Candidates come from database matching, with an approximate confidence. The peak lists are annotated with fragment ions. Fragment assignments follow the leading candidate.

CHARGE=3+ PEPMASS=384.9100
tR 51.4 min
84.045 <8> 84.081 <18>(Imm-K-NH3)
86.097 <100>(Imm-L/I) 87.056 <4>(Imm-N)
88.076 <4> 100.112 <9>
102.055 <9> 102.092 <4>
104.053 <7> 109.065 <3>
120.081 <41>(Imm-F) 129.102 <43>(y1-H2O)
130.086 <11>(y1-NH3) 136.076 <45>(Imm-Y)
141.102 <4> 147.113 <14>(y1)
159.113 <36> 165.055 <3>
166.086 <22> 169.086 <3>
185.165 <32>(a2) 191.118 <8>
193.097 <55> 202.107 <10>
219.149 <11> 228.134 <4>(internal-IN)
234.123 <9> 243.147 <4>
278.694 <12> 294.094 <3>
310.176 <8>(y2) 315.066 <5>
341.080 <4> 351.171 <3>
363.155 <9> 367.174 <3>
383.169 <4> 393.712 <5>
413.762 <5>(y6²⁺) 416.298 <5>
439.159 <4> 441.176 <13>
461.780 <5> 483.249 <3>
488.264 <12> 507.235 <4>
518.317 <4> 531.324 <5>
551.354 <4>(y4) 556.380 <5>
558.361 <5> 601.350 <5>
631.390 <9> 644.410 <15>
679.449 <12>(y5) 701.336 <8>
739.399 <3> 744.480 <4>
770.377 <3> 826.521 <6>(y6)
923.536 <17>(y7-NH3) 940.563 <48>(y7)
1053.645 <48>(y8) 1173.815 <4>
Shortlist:
1) VINFKKIYK - 99%
Mods: none; Molecular formula: C57H93N13O12; Monoisotopic mass: 1151.7067 Da; Precursor mass error: +1.3 ppm; Share of listed intensity explained: 55%; From protein: ATP-dependent RNA helicase DDX24 (DDX24, Q9GZR7); Location: 696-704; Precursor neutral mass: 1151.708 Da

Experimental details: Material from Homo sapiens was analysed. Peptides analyzed as is, no protease digest. For these measurements the instrument was orbitrap.